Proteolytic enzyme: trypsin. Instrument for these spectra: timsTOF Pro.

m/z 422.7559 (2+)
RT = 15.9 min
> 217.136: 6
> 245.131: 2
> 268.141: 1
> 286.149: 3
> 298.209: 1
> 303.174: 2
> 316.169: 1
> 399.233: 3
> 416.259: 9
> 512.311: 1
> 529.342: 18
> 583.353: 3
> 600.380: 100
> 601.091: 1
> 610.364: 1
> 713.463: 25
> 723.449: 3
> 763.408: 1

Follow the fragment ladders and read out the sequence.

The neutral mass calculated from the precursor m/z 422.7559 and charge 2+ is 843.497 Da.

y series, read from the C-terminus, beginning at water plus a proton (19.018):
y2 303.174: +284.156 = a gap consistent with Q + R
y3 416.259: +113.085 = L/I
y4 529.342: +113.083 = L/I
y5 600.380: +71.038 = A
y6 713.463: +113.083 = L/I
Taking the last y ion from MH+ leaves 131.04 = M

b-ion ladder, read starting at the N-terminus, from a single proton (1.007):
b2 245.131: +244.124 = a gap consistent with F + P, or L/I + M
b3 316.169: +71.038 = A

That gives MLALL(284.156 Da); these steps do not settle the rest. Mass does not tell L from I, so L stands for either.

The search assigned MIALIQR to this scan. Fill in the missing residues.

Gap 284.156 -> QR (284.160)
The whole peptide comes to 843.500 Da, against 843.497 measured.

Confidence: firm, 99%
Annotation: y5 = 600.380, y6 = 713.463, y4 = 529.342, y3 = 416.259, a2 = 217.136, y5-NH3 = 583.353, y2-NH3 = 286.149, y3-NH3 = 399.233, b2 = 245.131, y2 = 303.174, b3 = 316.169, internal IAL = 298.209, y4-NH3 = 512.311